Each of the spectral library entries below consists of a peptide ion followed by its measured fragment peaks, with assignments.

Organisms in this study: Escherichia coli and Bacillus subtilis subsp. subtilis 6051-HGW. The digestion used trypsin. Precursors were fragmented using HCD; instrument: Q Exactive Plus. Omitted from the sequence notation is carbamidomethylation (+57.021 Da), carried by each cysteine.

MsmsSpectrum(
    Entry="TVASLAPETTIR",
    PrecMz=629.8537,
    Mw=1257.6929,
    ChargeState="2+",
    peak_list=[(96.776, 11), (101.072, 3), (129.102, 11), (130.087, 4), (141.102, 4, "int. AP-CO"), (147.112, 3), (169.097, 3, "int. AP"), (173.114, 5), (173.128, 100, "a2"), (173.143, 3), (175.119, 9, "y1"), (187.144, 4), (201.123, 44, "b2"), (254.150, 15, "b3-H2O"), (272.159, 17, "b3"), (284.125, 3), (323.172, 3), (337.185, 3), (341.181, 13, "b4-H2O"), (343.197, 3, "int. ASLA"), (355.199, 3), (358.700, 10, "y6++"), (359.194, 9, "b4"), (363.189, 5), (394.219, 3, "y7++"), (399.150, 24), (436.256, 8), (454.266, 10, "b5-H2O"), (470.186, 5), (472.277, 3, "b5"), (490.299, 4, "y4"), (507.293, 3), (525.301, 4, "b6-H2O"), (547.310, 3), (716.394, 96, "y6"), (717.411, 22), (787.432, 56, "y7"), (900.510, 13, "y8"), (987.545, 24, "y9"), (1058.585, 50, "y10")]
)
Confidence in the match: 0.99